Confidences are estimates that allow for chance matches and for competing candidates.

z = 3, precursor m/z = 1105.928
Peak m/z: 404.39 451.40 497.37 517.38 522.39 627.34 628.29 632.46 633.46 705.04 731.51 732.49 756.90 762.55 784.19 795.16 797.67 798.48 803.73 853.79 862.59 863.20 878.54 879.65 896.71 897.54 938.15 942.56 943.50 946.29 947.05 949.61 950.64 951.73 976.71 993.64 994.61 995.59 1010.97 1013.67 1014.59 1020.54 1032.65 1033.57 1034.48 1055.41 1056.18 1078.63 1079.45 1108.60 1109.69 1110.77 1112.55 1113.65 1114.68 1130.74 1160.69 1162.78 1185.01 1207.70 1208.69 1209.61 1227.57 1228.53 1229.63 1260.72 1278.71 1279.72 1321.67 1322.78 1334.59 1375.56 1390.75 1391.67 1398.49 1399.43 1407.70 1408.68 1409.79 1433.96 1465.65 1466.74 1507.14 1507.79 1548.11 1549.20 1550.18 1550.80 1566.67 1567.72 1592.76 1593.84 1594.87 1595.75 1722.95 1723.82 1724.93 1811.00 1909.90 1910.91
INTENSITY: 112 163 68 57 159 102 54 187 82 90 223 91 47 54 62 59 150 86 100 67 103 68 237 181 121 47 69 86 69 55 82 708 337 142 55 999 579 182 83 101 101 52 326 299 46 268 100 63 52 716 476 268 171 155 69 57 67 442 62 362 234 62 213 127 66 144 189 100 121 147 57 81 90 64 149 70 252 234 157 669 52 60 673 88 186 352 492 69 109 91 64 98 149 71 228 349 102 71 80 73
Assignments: b1 (404.39), y1 (451.40), y6++ (497.37), b2 (517.38), y2 (522.39), b3 or y3-H2O (632.46), b4 (731.51), b4 13C (732.49), y12++ or y4 (797.67), b5 (878.54), y5 or b15-H2O++ (896.71), b6 (949.61), b6 13C (950.64), y6 (993.64), y6 13C (994.61), b18++ (1055.41), b7-H2O (1078.63), b7-H2O 13C (1079.45), y7 (1108.60), y7 13C (1109.69), y8 (1207.70), y8 13C (1208.69), y9 (1278.71), y9 13C (1279.72), b9 (1321.67), b10-H2O or y10-NH3 (1390.75), y10 (1407.70), b11 (1465.65), y12 (1593.84), b14 (1722.95)
Call: (+304.21)-VIDVFAM(+15.99)PQSGTGVSVEAVDPVFQAK(+304.21), 99%
Chemical formula: C135[13C]14H239N35[15N]2O45S | Theoretical neutral mass: 3314.7682 Da | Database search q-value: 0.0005 | Stretches of unproven order: D3-V4, M7-Q9, S10-G11, T12-V14, S15-V16, P21-Q24

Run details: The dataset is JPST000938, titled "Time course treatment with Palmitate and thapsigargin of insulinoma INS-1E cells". Derived from Rattus rattus. The sample: material: INS-1E insulinoma cells; strain: INS-1E. Protein cleavage by trypsin. How were the spectra acquired? On LTQ Orbitrap Velos, using CID. The fragment scans are low resolution (about ±0.5 m/z).